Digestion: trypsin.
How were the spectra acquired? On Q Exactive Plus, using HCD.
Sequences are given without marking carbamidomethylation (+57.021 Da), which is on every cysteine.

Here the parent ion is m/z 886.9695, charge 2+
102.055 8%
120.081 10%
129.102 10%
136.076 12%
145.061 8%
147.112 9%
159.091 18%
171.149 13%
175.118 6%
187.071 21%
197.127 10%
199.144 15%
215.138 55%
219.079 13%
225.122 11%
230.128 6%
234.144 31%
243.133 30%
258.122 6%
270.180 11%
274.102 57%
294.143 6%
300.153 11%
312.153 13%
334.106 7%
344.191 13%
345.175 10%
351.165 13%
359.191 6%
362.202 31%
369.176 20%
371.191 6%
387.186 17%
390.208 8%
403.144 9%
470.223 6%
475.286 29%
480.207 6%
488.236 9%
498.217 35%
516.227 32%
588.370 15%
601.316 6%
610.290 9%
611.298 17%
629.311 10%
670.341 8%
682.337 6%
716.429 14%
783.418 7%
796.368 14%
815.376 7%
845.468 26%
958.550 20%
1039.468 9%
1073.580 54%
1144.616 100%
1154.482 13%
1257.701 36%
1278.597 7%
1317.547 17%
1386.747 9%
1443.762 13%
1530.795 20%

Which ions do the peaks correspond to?
102.055 (a1); 129.102 (y1-H2O); 145.061 (int(SG)); 147.112 (y1); 187.071 (int(GE)); 215.138 (a2); 225.122 (b2-H2O); 234.144 (y2); 243.133 (b2); 274.102 (int(SGE)); 300.153 (int(GEI)); 312.153 (b3-H2O); 344.191 (y3-H2O); 345.175 (y3-NH3); 359.191 (a4); 362.202 (y3); 369.176 (b4-H2O); 371.191 (int(LEQ)); 387.186 (b4); 475.286 (y4); 488.236 (a5); 498.217 (b5-H2O); 516.227 (b5); 588.370 (y5); 601.316 (a6); 611.298 (b6-H2O); 629.311 (b6); 682.337 (b7-H2O); 716.429 (y6); 815.376 (b8); 845.468 (y7); 958.550 (y8); 1073.580 (y9); 1144.616 (y10); 1257.701 (y11); 1386.747 (y12); 1443.762 (y13); 1530.795 (y14)

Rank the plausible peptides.
ELSGEIADLEQLLQSK (99%)

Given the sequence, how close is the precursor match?
Against the calculated m/z of 886.9675, the error is +2.3 ppm.